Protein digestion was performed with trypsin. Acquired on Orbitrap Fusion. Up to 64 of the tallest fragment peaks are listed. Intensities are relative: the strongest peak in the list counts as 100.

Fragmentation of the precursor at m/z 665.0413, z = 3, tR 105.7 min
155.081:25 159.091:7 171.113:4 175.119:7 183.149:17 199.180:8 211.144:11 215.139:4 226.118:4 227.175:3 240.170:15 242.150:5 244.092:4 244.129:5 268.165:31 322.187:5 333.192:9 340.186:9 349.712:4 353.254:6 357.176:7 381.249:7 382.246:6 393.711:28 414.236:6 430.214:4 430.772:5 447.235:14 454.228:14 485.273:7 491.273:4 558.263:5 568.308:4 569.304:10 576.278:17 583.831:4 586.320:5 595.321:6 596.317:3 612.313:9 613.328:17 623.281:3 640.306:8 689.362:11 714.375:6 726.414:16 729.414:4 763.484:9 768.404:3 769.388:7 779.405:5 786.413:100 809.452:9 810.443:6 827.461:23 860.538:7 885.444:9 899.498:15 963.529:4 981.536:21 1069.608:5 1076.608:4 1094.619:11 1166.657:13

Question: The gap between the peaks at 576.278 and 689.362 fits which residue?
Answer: A residue mass of 113.084, that of leucine or isoleucine (L/I), matches the observed gap of 113.084.

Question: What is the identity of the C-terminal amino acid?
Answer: It is lysine (K).

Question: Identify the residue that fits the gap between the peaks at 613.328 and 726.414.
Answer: The gap equals 113.086 and corresponds to leucine or isoleucine (L/I), which has a residue mass of 113.084.

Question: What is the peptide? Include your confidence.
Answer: AGIDKQITPGILPIENWK
Conf.: very high

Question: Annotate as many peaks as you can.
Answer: 155.081: internal PG, 159.091: immonium W, 171.113: internal GI, 183.149: internal LP-CO, 199.180: internal IL-CO, 211.144: internal LP, 215.139: internal IT, 227.175: internal IL, 242.150: b3, 244.092: internal EN, 244.129: internal DK, 268.165: internal PGI, 333.192: y2, 340.186: internal PIE, 357.176: b4, 381.249: internal PGIL, 393.711: y6++, 414.236: b8++, 447.235: y3, 454.228: internal PIEN, 485.273: b5, 491.273: b10++, 558.263: y4-H2O, 576.278: y4, 583.831: y10++, 595.321: b6-H2O, 613.328: b6, 640.306: internal PIENW, 689.362: y5, 726.414: b7, 768.404: y6-H2O, 769.388: y6-NH3, 786.413: y6, 809.452: b8-H2O, 810.443: b8-NH3, 827.461: b8, 899.498: y7, 963.529: b10-H2O, 981.536: b10, 1069.608: y9, 1076.608: b11-H2O, 1094.619: b11, 1166.657: y10

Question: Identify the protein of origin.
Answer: Methylenetetrahydrofolate reductase (metF, Q5LP36, Ruegeria pomeroyi), residues 207 to 224.

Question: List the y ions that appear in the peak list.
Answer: y2, y3, y4, y5, y6, y7, y9 and y10.

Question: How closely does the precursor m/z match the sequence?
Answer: Referenced to the computed m/z of 665.0421, the error is -1.2 ppm.

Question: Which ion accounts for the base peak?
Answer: The m/z 786.413 peak is y6, meaning the last 6 residues (PIENWK), charge 1+.